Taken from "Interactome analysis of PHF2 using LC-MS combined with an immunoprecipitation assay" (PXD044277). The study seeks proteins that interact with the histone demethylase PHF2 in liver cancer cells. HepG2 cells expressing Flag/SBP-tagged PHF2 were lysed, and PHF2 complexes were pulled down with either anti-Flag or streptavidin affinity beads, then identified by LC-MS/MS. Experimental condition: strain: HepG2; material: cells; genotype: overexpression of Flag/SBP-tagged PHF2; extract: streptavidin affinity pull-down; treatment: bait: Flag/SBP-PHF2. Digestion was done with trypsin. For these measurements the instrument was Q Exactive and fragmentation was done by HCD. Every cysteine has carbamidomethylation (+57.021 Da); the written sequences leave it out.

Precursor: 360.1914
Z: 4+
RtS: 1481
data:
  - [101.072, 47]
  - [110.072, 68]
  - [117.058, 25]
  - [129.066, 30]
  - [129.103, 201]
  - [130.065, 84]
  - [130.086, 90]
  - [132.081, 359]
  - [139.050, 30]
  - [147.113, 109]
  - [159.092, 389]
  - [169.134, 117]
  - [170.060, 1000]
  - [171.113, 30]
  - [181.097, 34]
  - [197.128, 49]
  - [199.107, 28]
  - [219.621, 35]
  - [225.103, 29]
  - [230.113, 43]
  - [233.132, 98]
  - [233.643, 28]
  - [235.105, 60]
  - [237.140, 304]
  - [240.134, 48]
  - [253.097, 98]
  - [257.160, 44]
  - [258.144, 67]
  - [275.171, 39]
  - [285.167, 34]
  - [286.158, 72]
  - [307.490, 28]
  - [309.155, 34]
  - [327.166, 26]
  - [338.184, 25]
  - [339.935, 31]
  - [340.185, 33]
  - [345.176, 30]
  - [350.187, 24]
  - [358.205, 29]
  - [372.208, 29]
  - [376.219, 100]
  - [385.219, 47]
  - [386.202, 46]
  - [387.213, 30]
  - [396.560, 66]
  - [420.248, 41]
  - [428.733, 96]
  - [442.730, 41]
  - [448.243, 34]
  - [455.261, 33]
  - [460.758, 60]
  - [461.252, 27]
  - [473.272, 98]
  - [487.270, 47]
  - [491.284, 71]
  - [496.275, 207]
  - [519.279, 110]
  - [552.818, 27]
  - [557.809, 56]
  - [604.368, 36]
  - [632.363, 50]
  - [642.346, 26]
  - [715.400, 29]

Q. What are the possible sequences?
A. WM[+15.9949]LAGRPHPTQK (0.99)

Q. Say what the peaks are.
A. 159.09 -> imm. W, 237.14 -> y4++, 496.28 -> y9++, 129.10 -> y1-H2O, 147.11 -> y1, 376.22 -> y3, 473.27 -> y4, 130.09 -> y1-NH3, 110.07 -> imm. H, 258.14 -> y2-NH3, 460.76 -> y8++, 101.07 -> imm. Q, 487.27 -> y9-H2O++, 257.16 -> y2-H2O, 275.17 -> y2, 285.17 -> int. AGR, 448.24 -> int. GRPH, 309.16 -> int. PTQ-H2O, 455.26 -> y4-H2O, 358.21 -> y3-H2O, 552.82 -> y10++, 327.17 -> int. PTQ

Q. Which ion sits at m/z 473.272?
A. For m/z 473.272, the assignment is y4: the last 4 residues (PTQK), charge 1+.

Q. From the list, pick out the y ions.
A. y1, y2, y3, y4, y8, y9 and y10.

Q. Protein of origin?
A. Acetyl-CoA carboxylase 1 (ACACA, Q13085), residues 1936 to 1947.